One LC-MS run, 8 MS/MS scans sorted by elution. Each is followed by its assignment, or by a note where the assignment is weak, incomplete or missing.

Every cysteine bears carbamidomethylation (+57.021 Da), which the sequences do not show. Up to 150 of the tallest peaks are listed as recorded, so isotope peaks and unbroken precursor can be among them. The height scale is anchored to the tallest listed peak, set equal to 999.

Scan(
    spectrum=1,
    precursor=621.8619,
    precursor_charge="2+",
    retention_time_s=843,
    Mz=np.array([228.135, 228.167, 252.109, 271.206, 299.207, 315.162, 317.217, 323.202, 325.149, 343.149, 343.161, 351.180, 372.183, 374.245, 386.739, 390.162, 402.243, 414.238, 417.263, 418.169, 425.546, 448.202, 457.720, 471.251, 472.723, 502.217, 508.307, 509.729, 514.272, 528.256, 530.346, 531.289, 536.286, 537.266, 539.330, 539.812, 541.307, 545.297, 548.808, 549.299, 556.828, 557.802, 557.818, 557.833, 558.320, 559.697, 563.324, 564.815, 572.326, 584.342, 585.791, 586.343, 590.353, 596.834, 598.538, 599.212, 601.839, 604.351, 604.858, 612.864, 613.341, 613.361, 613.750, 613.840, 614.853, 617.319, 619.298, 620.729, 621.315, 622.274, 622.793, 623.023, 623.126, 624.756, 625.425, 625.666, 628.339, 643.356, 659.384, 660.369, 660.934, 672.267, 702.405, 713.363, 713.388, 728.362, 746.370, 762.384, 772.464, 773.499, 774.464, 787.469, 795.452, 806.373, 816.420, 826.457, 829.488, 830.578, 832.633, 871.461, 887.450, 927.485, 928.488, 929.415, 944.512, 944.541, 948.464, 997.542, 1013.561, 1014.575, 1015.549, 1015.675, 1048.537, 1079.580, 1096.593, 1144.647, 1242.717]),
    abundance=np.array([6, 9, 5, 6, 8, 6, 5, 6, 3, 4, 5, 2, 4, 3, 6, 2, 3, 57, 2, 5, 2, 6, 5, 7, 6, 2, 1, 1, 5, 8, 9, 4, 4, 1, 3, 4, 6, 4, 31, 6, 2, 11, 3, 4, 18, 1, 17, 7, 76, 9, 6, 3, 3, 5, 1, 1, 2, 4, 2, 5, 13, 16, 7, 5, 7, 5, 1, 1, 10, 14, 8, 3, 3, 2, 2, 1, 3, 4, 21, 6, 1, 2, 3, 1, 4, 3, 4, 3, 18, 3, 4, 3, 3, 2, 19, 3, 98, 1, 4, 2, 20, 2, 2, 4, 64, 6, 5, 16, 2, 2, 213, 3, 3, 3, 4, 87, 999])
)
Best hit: LLNDSGIIRNK
Estimated confidence: 0.30
Also possible: something unlisted (0.70)
Labelled peaks: 417.263 y3, 530.346 y4, 787.469 y7, 713.388 b7, 826.457 b8, 1096.593 b10, 548.808 b10++, 323.202 b3-H2O, 1079.580 b10-NH3, 539.812 b10-H2O++, 612.864 parent-H2O++, 613.341 parent-NH3++, 1242.717 parent, 613.840 parent-NH3++ iso1

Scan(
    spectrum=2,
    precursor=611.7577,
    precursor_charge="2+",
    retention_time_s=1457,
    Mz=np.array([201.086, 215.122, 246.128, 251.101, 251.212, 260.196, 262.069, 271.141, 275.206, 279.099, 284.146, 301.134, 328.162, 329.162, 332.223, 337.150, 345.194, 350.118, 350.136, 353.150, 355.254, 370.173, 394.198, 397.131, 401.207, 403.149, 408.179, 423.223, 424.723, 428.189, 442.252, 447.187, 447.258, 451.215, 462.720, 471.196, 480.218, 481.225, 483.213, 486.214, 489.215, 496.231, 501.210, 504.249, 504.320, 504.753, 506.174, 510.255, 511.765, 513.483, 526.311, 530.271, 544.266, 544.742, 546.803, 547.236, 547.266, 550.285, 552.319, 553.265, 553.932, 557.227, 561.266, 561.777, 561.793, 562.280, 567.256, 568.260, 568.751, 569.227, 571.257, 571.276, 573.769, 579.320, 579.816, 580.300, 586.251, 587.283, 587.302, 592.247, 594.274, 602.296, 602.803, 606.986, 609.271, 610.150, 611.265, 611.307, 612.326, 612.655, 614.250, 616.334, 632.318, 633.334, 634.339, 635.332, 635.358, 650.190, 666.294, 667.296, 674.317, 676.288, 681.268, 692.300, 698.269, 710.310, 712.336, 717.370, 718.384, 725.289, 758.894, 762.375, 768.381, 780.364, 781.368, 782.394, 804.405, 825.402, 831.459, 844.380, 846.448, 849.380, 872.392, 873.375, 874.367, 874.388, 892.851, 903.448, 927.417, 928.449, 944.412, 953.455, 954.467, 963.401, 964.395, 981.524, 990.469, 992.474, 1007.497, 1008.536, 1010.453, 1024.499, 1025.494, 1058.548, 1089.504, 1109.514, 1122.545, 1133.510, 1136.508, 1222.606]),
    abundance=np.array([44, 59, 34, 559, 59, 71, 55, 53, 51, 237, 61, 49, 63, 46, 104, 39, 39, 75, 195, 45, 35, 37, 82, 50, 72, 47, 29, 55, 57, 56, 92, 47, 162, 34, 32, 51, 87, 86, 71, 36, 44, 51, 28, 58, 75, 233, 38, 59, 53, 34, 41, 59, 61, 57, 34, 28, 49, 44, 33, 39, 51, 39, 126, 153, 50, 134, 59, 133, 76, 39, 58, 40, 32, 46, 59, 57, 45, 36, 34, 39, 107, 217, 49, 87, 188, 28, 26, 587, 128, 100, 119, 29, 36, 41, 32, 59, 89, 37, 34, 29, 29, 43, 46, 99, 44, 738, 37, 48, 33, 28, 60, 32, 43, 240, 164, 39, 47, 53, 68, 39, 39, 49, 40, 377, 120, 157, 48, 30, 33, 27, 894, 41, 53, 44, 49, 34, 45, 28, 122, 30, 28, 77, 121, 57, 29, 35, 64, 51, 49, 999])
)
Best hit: unknown

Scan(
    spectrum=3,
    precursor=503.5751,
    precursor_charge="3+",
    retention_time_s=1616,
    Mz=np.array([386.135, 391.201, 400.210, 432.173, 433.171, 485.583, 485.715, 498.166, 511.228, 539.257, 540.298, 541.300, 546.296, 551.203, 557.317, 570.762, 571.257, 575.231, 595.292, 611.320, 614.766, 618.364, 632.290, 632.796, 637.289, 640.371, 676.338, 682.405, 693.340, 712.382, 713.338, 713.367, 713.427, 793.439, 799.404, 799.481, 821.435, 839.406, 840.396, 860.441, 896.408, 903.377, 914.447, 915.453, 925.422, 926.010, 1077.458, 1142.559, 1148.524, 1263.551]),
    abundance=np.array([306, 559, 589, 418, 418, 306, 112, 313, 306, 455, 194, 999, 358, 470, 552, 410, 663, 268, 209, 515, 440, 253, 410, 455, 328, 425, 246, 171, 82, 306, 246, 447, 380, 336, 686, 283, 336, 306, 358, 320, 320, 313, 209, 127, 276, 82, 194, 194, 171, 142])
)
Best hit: no confident match

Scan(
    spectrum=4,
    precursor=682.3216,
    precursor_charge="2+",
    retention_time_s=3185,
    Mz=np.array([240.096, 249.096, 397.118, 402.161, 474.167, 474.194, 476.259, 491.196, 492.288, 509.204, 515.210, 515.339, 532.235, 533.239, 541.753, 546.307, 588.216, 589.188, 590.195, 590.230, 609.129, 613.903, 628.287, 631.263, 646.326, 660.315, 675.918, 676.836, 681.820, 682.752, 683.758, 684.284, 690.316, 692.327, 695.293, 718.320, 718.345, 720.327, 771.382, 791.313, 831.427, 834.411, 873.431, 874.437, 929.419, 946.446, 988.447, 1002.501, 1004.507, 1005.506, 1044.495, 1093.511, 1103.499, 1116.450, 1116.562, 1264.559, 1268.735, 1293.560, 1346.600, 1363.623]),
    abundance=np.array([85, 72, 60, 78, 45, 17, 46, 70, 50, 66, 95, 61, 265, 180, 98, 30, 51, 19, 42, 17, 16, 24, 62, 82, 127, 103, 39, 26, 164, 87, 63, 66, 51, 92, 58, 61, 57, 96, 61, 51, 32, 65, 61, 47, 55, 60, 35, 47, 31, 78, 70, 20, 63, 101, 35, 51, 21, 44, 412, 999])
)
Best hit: VEFRADNNNER
Estimated confidence: 0.65
Also possible: something unlisted (0.35)
Labelled peaks: 988.447 y8, 1264.559 y10, 718.345 b6, 946.446 b8, 628.287 y5-H2O, 929.419 b8-NH3

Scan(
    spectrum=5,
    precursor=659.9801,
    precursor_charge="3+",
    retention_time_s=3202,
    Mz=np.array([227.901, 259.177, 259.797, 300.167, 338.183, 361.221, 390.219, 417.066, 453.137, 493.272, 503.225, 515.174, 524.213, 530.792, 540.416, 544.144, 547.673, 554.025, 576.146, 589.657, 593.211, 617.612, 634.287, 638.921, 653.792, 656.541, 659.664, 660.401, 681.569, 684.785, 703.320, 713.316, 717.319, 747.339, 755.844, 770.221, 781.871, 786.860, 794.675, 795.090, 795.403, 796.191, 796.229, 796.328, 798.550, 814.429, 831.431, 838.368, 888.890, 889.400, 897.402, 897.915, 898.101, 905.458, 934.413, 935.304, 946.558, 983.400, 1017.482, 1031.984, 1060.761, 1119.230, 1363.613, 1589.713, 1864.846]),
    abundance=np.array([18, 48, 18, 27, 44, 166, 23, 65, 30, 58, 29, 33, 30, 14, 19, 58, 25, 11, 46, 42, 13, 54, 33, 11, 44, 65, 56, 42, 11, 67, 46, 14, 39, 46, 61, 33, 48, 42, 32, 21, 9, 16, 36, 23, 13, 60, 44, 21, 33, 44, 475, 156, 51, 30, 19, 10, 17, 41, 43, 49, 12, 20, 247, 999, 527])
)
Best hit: unassigned

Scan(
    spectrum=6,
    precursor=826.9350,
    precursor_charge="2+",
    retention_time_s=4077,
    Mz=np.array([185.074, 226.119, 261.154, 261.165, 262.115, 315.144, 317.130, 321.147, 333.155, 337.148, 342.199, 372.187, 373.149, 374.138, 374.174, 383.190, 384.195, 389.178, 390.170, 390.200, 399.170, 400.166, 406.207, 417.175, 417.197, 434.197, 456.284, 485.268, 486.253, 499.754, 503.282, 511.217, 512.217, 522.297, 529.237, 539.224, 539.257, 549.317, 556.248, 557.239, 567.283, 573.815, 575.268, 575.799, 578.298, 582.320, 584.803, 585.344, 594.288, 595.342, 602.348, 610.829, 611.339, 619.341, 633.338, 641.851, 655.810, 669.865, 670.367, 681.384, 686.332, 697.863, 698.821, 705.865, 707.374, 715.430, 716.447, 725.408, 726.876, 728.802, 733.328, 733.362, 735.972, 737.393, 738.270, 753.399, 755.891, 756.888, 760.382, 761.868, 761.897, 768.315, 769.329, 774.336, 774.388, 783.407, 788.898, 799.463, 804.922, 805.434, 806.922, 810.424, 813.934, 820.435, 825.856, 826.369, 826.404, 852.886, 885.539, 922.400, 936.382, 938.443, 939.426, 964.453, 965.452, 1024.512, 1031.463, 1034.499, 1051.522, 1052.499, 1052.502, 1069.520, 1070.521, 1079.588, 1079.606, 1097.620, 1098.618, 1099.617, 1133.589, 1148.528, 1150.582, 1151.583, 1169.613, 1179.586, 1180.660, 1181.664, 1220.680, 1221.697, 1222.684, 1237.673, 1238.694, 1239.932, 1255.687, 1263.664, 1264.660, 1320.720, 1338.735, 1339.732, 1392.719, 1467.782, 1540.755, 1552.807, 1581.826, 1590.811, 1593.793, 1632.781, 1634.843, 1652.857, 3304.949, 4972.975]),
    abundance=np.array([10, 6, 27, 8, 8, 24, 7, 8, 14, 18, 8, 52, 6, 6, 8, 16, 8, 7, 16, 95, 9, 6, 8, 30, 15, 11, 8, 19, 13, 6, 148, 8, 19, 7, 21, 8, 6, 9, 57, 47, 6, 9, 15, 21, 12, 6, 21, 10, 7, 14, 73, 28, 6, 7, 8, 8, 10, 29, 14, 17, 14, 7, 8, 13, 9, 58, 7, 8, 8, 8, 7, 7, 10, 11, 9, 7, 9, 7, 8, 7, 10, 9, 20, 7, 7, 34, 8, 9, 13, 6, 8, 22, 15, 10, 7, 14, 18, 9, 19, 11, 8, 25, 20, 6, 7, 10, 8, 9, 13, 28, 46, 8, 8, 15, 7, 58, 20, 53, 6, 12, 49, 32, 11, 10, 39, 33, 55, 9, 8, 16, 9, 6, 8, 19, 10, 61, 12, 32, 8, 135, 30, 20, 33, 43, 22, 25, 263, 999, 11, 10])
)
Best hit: none found

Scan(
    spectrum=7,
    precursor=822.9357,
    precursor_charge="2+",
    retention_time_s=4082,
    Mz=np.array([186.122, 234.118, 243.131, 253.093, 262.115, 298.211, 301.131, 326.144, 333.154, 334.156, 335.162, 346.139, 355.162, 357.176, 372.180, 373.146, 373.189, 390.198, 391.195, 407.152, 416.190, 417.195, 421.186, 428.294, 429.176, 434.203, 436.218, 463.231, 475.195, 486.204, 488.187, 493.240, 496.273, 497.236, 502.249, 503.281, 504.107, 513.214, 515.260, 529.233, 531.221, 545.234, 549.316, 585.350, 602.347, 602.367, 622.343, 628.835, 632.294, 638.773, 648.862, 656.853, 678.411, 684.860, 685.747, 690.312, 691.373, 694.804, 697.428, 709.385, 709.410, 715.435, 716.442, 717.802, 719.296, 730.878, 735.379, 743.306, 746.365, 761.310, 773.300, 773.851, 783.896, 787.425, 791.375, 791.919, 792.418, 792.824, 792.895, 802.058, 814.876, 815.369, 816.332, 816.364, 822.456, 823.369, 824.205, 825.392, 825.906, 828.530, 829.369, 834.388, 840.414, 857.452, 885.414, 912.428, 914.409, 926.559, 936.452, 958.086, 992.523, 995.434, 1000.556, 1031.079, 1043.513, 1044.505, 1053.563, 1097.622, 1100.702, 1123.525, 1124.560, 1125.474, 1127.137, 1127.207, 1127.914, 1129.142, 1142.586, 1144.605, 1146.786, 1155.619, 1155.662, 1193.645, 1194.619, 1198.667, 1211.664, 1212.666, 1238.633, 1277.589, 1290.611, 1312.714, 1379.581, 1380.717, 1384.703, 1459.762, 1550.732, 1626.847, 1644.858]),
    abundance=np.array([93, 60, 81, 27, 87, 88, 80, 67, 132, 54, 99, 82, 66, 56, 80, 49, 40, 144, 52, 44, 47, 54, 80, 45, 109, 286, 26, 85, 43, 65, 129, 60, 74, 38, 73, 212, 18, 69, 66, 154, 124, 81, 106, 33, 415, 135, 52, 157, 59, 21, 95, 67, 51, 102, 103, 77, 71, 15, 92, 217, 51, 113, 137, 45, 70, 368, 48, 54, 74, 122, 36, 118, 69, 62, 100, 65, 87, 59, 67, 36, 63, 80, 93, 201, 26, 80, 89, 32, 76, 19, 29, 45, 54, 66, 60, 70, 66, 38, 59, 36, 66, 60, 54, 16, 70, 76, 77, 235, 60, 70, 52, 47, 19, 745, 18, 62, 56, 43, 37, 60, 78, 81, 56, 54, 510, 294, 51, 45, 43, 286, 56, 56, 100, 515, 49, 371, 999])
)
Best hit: unknown

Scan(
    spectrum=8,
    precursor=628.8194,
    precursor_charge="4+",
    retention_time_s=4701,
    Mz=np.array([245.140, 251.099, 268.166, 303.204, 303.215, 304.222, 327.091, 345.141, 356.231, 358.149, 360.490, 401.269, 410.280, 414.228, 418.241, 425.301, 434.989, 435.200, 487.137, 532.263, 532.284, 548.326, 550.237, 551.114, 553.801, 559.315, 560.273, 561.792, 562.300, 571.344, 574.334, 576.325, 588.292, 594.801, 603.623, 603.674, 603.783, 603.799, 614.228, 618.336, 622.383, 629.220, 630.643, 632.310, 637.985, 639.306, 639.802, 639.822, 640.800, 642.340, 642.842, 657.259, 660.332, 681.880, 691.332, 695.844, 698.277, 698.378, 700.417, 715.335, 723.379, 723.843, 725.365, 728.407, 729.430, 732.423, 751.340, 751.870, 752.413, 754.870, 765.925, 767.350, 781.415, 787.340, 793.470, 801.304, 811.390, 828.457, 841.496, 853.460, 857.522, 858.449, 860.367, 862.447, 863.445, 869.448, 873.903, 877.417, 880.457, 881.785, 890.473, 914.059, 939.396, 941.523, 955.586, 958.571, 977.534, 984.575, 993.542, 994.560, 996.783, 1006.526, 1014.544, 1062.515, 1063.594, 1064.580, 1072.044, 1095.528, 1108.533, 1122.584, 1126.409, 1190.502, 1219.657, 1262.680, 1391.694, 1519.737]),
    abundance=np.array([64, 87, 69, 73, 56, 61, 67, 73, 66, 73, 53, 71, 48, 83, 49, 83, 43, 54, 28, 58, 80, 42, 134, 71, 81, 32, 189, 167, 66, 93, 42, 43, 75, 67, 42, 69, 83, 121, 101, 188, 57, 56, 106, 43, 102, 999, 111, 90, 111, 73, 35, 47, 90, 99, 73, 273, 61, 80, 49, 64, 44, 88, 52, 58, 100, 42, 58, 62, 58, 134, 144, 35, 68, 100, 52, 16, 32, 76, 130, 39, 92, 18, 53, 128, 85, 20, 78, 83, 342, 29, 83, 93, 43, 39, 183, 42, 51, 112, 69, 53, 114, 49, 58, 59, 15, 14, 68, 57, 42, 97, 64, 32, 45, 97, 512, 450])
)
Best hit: no confident match
Some peaks fit a peptide that may have been co-isolated: RLDFPVLAAPAVTFGDITEVPKR, charge 4, m/z 628.85; its peaks: 303.215 y2, 532.284 b4, 728.407 b6, 729.430 y6, 841.496 b7, 1262.680 y11

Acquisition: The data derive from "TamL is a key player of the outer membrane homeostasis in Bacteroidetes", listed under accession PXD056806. Material from Flavobacterium johnsoniae was analysed. Sample conditions: medium: CYE medium. The proteins were cleaved with trypsin. Tandem mass spectra were obtained on timsTOF Pro.